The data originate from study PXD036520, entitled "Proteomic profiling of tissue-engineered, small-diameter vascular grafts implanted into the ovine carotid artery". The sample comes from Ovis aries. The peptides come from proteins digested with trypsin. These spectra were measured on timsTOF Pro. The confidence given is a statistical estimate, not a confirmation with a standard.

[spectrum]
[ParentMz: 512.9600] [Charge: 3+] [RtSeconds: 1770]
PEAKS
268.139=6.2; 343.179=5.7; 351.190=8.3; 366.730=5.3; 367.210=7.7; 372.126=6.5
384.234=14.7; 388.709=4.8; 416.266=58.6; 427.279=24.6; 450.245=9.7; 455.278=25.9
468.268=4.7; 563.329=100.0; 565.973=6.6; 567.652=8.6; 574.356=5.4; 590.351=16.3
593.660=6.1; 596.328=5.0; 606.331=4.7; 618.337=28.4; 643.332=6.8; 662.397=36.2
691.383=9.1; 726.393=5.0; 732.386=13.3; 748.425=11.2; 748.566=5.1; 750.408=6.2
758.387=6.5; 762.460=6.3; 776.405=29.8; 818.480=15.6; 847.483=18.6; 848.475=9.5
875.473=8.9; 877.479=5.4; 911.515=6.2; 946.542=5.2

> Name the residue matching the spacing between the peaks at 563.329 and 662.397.
The spacing of 99.068 matches valine (V), whose residue mass is 99.068.

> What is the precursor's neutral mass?
The calculation (m/z − 1.00728) × 3 returns 1535.858 Da.

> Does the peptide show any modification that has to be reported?
No modification to report.

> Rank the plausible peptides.
RLNAYTGVVFLQR
Reliability: almost certain

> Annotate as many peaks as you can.
- y4, 563.329
- y3, 416.266
- y5, 662.397
- b7, 776.405
- b5, 618.337
- b4, 455.278
- a4, 427.279
- a8, 847.483
- y7, 818.480
- b3, 384.234
- b8, 875.473
- b6-H2O^2, 351.190
- b3-NH3, 367.210
- b7-H2O, 758.387
- b7^2, 388.709

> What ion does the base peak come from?
At m/z 563.329 the ion is y4, which denotes the last 4 residues (FLQR), charge 1+.

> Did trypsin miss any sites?
The number of missed sites is 1: after R1.

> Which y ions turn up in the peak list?
y3, y4, y5 and y7.

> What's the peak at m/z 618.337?
The m/z 618.337 peak is b5, meaning the first 5 residues (RLNAY), charge 1+.